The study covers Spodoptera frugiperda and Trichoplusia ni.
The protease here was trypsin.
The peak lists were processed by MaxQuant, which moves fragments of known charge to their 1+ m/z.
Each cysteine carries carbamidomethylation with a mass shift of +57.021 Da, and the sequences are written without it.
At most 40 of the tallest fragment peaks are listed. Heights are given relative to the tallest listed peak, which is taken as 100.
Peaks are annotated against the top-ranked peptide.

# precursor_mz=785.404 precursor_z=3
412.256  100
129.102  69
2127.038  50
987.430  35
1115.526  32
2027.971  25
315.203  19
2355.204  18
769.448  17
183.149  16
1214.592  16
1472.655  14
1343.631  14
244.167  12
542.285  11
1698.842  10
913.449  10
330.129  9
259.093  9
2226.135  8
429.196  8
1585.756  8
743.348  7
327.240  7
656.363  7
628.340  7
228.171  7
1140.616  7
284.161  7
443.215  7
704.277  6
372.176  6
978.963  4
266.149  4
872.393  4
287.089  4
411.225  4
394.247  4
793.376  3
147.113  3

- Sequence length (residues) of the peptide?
  A total of 21 residues.

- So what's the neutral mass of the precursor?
  It is 2353.190 Da, since (m/z − 1.00728) × 3 gives that value.

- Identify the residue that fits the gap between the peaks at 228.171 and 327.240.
  A difference of 99.069 is observed; it matches valine (V), residue mass 99.068.

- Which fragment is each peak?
  y1+: 147.113
y3+: 315.203
y4+: 412.256
y6+: 628.340
y7+: 743.348
y8+: 872.393
y9+: 987.430
y10+: 1115.526
y11+: 1214.592
y12+: 1343.631
y14+: 1585.756
y14++: 793.376
y15+: 1698.842
y17++: 978.963
y18+: 2027.971
y19+: 2127.038
y20+: 2226.135
b2+: 228.171
b3+: 327.240
b6+: 656.363
b7+: 769.448
b10+: 1140.616
y1-H2O+: 129.102
y4-H2O+: 394.247
int(EE): 259.093
int(PPA): 266.149
int(AEE): 330.129
int(EEI): 372.176
int(VAEE): 429.196
int(AEEI): 443.215

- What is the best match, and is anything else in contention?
  KVVAEEIIEEVKDEDSEPPAK
Probability correct: 99%
Alternatives: n/a

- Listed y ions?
  y1, y3, y4, y6, y7, y8, y9, y10, y11, y12, y14, y15, y17, y18, y19 and y20.